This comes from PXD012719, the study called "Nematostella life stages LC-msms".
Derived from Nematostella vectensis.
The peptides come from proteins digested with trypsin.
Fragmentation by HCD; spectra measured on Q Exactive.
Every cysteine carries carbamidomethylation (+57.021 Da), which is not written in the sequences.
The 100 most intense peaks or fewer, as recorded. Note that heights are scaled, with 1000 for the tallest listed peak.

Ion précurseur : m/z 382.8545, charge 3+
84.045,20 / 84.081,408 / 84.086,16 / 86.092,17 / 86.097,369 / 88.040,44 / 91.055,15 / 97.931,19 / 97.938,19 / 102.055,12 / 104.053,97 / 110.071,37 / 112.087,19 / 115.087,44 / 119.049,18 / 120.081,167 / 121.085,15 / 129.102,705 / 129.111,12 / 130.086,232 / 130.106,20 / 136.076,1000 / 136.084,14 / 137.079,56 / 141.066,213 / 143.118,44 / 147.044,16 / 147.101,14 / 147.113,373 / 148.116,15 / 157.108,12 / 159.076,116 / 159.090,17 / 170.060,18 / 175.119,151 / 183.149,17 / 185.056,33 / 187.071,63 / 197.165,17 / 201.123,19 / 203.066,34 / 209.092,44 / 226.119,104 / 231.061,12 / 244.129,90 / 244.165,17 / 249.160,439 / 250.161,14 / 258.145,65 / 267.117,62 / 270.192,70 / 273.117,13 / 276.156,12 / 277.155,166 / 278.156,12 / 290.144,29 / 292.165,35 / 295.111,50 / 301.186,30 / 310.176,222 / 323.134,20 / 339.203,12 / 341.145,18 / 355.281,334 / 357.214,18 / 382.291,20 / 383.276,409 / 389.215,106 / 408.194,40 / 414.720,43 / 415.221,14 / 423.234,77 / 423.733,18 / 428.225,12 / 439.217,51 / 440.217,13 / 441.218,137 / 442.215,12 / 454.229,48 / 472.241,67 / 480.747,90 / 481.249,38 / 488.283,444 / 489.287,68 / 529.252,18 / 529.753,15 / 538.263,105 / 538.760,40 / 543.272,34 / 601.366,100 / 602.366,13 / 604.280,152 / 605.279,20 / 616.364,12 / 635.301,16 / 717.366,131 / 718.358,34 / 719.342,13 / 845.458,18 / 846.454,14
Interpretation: ADDKLYMYK (secure)
Molecular formula: C52H79N11O16S; Calculated mass: 1145.5427 Da; Intensity explained: 64%; Cleavages seen: 8 of 8; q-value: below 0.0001; From protein: Calreticulin (NEMVEDRAFT_v1g61368, A7RK57); Protein positions: 272-280; Protein's organism: Nematostella vectensis
Peaks accounted for: 84.081: imm K-17; 86.097: imm L/I; 88.040: imm D; 104.053: imm M; 129.102: y1-18; 130.086: y1-17; 130.106: y1-18+i; 136.076: imm Y; 137.079: imm Y+i; 147.113: y1; 148.116: y1+i; 159.076: a2; 187.071: b2; 203.066: int. DD-28; 231.061: int. DD; 244.129: int. DK; 249.160: int. LY-28; 250.161: int. LY-28+i; 267.117: int. YM-28; 277.155: int. LY; 278.156: int. LY+i; 292.165: y2-18; 295.111: int. YM; 310.176: y2; 357.214: int. DKL; 408.194: int. LYM; 414.720: y6-17^2; 415.221: y6-17^2+i; 423.234: y6^2; 423.733: y6^2+i; 441.218: y3; 472.241: int. DDKL; 480.747: y7^2; 481.249: y7^2+i; 529.252: y8-18^2; 529.753: y8-18^2+i; 538.263: y8^2; 538.760: y8^2+i; 543.272: b5; 604.280: y4; 605.279: y4+i; 717.366: y5; 845.458: y6; 846.454: y6+i